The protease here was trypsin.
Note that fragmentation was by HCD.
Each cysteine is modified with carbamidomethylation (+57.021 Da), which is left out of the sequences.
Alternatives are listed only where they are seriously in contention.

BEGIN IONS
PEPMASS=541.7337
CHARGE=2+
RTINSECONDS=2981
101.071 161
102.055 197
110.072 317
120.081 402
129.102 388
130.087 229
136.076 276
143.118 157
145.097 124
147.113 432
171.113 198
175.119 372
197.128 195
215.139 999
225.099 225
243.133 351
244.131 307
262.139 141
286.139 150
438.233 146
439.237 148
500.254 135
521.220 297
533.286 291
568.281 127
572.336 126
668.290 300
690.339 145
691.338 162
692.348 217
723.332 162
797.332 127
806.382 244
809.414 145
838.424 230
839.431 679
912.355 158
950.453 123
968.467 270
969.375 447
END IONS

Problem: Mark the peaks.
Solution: 147.113 y1 +K, 262.139 y2 +D, 521.220 y5 +GSD, 668.290 y6 +F, 797.332 y7 +E, 912.355 y8 +D, 969.375 y9 +G, 171.113 b2 +LG, 286.139 b3 +D, 129.102 y1-H2O, 130.087 y1-NH3, 244.131 y2-H2O, 143.118 a2, 102.055 imm(E), 120.081 imm(F)

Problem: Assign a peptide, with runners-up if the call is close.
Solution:
1. LGDEFGSDDK [confident]

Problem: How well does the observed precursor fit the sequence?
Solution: Computed m/z 541.7355, giving -3.3 ppm error.